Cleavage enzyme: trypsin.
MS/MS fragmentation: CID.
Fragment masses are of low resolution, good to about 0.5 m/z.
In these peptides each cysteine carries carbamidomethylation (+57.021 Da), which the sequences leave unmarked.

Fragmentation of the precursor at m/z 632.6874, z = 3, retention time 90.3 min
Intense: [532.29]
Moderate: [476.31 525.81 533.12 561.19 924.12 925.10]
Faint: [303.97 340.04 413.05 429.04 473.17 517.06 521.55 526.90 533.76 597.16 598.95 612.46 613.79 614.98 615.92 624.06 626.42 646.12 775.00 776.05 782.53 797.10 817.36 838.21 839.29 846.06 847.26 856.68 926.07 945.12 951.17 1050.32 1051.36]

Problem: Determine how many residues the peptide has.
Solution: 17 residues.

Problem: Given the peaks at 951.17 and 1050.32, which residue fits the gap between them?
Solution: The interval measures 99.15 and matches valine (V), residue mass 99.07.

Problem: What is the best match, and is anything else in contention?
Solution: IADILAQLLVAEENVER [almost certain]

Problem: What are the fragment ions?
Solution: y2 303.97, b4 413.05, y8²⁺ 473.17, b9²⁺ 476.31, y4 517.06, b11²⁺ 561.19, b6 597.16, y5 646.12, y6 775.00, y6 iso1 776.05, b8 838.21, y7 846.06, y8 945.12, b9 951.17, b10 1050.32

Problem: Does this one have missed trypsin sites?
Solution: No missed sites.

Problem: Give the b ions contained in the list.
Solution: b4, b6, b8, b9, b10 and b11.